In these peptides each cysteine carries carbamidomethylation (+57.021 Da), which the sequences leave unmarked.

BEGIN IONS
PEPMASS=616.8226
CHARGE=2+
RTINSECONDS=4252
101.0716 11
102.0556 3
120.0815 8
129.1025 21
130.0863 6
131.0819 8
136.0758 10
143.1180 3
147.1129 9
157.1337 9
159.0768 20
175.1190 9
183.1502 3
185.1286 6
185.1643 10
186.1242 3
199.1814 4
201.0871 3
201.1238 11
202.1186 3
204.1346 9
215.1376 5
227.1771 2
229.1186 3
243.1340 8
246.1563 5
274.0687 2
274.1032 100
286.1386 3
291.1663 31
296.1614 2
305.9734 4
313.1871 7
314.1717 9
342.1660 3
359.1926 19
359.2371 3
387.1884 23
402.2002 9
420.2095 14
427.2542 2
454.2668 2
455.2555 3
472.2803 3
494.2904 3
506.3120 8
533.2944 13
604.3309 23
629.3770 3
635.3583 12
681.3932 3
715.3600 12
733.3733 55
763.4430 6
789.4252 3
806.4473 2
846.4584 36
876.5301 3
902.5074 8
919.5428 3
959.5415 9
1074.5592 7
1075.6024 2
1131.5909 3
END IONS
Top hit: TGDLIEALESGK, near certain, 99%
Elemental formula: C52H89N13O21
Explained intensity: 77%
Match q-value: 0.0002
Neutral mass: 1231.631 Da
Stretches of unproven order: none
Explained peaks: 102.0556 is Imm-E; 129.1025 is y1-H2O; 130.0863 is y1-NH3; 131.0819 is a2; 147.1129 is y1; 157.1337 is int(AL-CO); 159.0768 is b2; 185.1286 is int(AL); 186.1242 is y2-H2O; 199.1814 is int(LI-CO); 201.0871 is int(EA); 201.1238 is int(DL-CO); 204.1346 is y2; 215.1376 is int(IE-CO); 227.1771 is int(LI); 229.1186 is int(DL); 243.1340 is int(IE); 274.1032 is b3; 286.1386 is int(GDL); 291.1663 is y3; 296.1614 is int(IEA-H2O); 314.1717 is int(IEA); 359.1926 is a4; 387.1884 is b4; 402.2002 is y4-H2O; 420.2095 is y4; 427.2542 is int(LIEA); 533.2944 is y5; 604.3309 is y6; 715.3600 is y7-H2O; 733.3733 is y7; 846.4584 is y8; 959.5415 is y9; 1074.5592 is y10; 1131.5909 is y11

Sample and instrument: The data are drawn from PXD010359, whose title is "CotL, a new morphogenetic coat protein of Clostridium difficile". Sample organism: Clostridioides difficile 630. Recorded for this sample: strain: 630; material: spores; extract: total spore proteins, urea 8 M. The protease used was trypsin. Acquired on Q Exactive HF with HCD.